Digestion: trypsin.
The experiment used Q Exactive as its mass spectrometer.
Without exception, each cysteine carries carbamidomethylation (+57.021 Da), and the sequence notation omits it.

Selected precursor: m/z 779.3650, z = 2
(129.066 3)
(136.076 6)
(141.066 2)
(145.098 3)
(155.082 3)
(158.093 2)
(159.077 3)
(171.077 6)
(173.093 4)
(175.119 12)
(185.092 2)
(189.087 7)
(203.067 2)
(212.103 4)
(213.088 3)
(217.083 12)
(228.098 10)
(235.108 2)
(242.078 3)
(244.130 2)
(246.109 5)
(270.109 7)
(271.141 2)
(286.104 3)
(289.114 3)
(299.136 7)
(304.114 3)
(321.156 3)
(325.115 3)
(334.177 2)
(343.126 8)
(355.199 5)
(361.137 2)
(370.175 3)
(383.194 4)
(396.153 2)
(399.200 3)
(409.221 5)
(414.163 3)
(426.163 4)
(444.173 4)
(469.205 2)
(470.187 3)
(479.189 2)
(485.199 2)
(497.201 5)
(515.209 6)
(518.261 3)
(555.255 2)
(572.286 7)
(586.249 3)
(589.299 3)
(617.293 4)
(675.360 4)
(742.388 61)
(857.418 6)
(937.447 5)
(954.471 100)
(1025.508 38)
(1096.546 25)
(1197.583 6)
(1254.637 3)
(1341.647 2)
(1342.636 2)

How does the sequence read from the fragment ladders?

With m/z 779.3650 and charge 2+, the precursor has a neutral mass of 1556.715 Da.

Here is the y series, read from the C-terminus and starting from water plus a proton (19.018):
y1 175.119: +156.101 = R
y3 409.221: +234.102 = a gap that could be A + Y, or F + S, or H + P
y4 572.286: +163.065 = Y
y6 742.388: +170.102 = a gap that could be A + V, or G + L/I
y7 857.418: +115.030 = D
y8 954.471: +97.053 = P
y9 1025.508: +71.037 = A
y10 1096.546: +71.038 = A
y11 1197.583: +101.037 = T
y13 1341.647: +144.064 = a gap that could be G + S
The whole peptide (MH+) lies 216.08 above the last y ion, matching a gap that could be D + T, or E + S

For the b series, read from the N-terminus and start from a proton (1.007):
b2 217.083: +216.076 = a gap that could be D + T, or E + S
b3 304.114: +87.031 = S
b4 361.137: +57.023 = G

Partial sequence: (216.076 Da)SGTAAPD(170.102 Da)Y(234.102 Da)R.

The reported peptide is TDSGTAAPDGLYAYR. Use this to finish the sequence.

- TD: calculated 216.075, observed 216.076
- GL: calculated 170.106, observed 170.102
- AY: calculated 234.100, observed 234.102
The whole peptide comes to 1556.711 Da, against 1556.715 measured.

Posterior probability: 99%
Explained peaks:
| m/z | ion |
|---|---|
| 954.471 | y8 |
| 742.388 | y6 |
| 1025.508 | y9 |
| 1096.546 | y10 |
| 217.083 | b2 |
| 175.119 | y1 |
| 228.098 | int. SGT-H2O |
| 343.126 | b4-H2O |
| 270.109 | int. PDG |
| 572.286 | y4 |
| 189.087 | a2 |
| 1197.583 | y11 |
| 515.209 | b6-H2O |
| 857.418 | y7 |
| 136.076 | imm Y |
| 246.109 | int. SGT |
| 409.221 | y3 |
| 937.447 | y8-NH3 |
| 383.194 | int. PDGL |
| 173.093 | int. TA |
| 444.173 | b5-H2O |
| 617.293 | int. PDGLYA |
| 321.156 | y2-NH3 |
| 586.249 | b7-H2O |
| 145.098 | int. TA-CO |
| 155.082 | int. TA-H2O |
| 213.088 | int. PD |
| 286.104 | b3-H2O |
| 159.077 | int. GT |
| 304.114 | b3 |
| 203.067 | int. DS |
| 185.092 | int. PD-CO |
| 235.108 | int. YA |
| 158.093 | y1-NH3 |
| 555.255 | y4-NH3 |
| 361.137 | b4 |
| 244.130 | int. TAA |
| 1341.647 | y13 |
| 334.177 | int. GLY |
| 141.066 | int. GT-H2O |